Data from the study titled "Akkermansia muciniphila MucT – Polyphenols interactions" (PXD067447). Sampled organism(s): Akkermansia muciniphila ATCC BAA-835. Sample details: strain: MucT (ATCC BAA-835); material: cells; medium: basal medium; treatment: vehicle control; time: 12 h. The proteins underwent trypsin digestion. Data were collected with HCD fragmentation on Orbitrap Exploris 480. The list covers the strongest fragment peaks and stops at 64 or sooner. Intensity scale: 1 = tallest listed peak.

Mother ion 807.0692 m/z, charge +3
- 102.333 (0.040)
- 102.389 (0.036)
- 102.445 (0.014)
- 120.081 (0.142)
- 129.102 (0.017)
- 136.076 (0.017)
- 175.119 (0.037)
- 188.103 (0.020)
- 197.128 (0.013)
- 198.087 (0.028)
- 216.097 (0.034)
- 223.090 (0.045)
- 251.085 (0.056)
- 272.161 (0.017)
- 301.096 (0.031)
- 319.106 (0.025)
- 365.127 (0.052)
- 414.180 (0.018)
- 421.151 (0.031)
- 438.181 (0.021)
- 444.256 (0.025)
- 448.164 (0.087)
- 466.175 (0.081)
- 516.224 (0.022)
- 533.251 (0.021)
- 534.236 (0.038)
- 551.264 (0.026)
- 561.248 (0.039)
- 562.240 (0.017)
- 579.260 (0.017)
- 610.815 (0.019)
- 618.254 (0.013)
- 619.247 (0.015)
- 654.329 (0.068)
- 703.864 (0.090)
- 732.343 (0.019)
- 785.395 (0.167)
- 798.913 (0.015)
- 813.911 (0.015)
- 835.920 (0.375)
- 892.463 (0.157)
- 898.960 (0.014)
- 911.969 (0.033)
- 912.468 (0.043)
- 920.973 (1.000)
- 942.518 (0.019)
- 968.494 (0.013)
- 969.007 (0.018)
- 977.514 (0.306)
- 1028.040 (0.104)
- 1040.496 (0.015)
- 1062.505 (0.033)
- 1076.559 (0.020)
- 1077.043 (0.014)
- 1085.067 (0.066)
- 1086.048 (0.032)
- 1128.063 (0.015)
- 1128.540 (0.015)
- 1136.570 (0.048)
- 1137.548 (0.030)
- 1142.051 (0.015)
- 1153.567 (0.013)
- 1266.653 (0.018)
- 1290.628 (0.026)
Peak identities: imm. F = 120.081, imm. Y = 136.076, y1 = 175.119, int(NT-CO) = 188.103, int(VP) = 197.128, int(NT-H2O) = 198.087, int(NT) = 216.097, a2 = 223.090, b2 = 251.085, int(TLG) = 272.161, int(CNT-H2O) = 301.096, int(CNT) = 319.106, b3 = 365.127, a4 = 438.181, y4 = 444.256, b4-H2O = 448.164, b4 = 466.175, a5 = 551.264, b5-H2O = 561.248, b5 = 579.260, y10++ = 610.815, y11++ = 654.329, y12++ = 703.864, b7-NH3 = 732.343, y13++ = 785.395, y14++ = 835.920, y15++ = 892.463, y16-H2O++ = 911.969, y16-H2O++ 13C = 912.468, y16++ = 920.973, y8-NH3 = 942.518, y17-NH3++ = 969.007, y17++ = 977.514, y18++ = 1028.040, y19++ = 1085.067, y20++ = 1136.570, y11-NH3 = 1290.628
Top candidate: FCNTLGLTYVSC[Propionamide]SPYRVPTAR
Probability correct: 70%
Lower-ranked matches: none